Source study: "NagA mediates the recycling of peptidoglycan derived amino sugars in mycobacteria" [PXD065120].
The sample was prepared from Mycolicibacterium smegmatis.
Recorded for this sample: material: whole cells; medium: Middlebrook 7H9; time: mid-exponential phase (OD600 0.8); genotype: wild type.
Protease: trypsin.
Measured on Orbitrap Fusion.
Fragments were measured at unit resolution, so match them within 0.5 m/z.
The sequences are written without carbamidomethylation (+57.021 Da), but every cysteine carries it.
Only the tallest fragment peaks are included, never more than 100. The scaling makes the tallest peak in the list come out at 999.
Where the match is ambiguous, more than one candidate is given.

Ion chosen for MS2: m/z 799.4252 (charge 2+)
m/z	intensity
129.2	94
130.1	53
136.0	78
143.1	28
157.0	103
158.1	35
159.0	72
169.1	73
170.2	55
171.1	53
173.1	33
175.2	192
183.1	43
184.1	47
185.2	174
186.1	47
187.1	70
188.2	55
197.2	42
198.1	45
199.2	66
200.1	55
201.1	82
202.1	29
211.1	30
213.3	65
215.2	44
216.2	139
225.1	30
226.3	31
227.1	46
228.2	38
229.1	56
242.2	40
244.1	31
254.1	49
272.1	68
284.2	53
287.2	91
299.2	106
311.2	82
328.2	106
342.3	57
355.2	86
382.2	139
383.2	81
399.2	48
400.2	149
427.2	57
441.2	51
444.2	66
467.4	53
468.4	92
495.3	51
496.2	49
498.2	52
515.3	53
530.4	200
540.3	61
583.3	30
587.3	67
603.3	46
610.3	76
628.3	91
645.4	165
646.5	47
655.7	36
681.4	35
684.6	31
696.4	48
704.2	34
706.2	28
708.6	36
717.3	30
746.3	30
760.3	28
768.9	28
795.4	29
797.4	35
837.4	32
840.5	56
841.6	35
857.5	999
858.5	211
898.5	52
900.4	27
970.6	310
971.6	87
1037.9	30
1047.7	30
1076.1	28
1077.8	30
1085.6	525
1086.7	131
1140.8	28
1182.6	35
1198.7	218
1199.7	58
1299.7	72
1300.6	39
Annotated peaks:
157.0	y1-H2O or a2
175.2	y1
185.2	b2
287.2	y2-NH3
299.2	b3
382.2	b4-H2O
400.2	b4
495.3	b5-H2O
530.4	y4
610.3	b6-H2O
628.3	b6
645.4	y5
646.5	y5 isotope
760.3	y6
840.5	y7-NH3
841.6	y7-NH3 isotope
857.5	y7
858.5	y7 isotope
970.6	y8
971.6	y8 isotope
1085.6	y9
1086.7	y9 isotope
1198.7	y10
1199.7	y10 isotope
1299.7	y11
1300.6	y11 isotope
Candidate peptides:
1. LANTLDIPDDILER (confidence 99%)
Elemental formula: C69H116N18O25; Monoisotopic mass: 1596.8359 Da; Error: -0.0 ppm; Matched intensity: 54%; Bonds covered: 10 of 13; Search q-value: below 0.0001; From protein: Type III restriction enzyme (MSMEI_1204, I7F7X4)